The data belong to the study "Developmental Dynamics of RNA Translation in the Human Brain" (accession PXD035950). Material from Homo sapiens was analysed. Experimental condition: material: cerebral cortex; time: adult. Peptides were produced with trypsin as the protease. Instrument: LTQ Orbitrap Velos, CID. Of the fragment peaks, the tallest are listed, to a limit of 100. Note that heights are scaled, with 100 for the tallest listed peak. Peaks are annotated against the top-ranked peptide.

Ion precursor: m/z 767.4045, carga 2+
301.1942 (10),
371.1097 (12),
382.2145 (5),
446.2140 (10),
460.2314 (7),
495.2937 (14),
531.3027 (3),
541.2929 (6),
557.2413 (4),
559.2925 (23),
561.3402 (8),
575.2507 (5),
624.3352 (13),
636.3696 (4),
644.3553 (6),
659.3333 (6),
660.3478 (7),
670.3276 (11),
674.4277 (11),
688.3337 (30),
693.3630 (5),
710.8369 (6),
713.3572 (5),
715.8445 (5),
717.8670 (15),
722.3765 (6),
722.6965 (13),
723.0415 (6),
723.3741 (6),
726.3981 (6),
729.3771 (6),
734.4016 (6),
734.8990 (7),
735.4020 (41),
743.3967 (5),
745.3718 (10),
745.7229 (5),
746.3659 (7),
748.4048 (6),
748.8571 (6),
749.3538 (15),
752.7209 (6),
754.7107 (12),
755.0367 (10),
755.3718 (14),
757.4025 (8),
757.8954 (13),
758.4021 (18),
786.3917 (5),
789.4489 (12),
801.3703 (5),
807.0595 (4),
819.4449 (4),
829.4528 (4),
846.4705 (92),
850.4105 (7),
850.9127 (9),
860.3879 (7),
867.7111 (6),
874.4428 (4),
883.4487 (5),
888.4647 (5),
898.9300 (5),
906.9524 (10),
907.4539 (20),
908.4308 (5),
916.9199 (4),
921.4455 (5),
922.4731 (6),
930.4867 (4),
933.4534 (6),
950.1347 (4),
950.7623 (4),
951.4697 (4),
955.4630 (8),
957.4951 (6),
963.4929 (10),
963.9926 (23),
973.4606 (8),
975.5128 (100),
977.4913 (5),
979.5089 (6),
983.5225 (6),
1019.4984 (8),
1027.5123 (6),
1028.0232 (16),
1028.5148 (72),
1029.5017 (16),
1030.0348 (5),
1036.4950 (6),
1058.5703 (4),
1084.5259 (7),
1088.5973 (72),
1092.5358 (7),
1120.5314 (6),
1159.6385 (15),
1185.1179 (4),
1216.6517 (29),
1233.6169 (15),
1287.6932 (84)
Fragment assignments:
y5	561.3402
y6	674.4277
y7	789.4489
y8	846.4705
y9	975.5128
y10	1088.5973
y11	1159.6385
y12	1216.6517
y13	1287.6932
y13++	644.3553
y14++	717.8670
b6	559.2925
b7	688.3337
b9	860.3879
b10	973.4606
b11	1120.5314
b12	1233.6169
y8-NH3	829.4528
y9-H2O	957.4951
b6-CH4SO	495.2937
b7-CH4SO	624.3352
b7-H2O	670.3276
b10-H2O	955.4630
a11	1092.5358
p-CH4SO++	735.4020
p-H2O++	758.4021
Matches:
  VM(ox)AGALEGDLFIGPK: uncertain
  VM(ox)AGALEGDIFIGPK: uncertain
The I/L forms fit the peaks equally well.
Precursor neutral mass: 1532.794 Da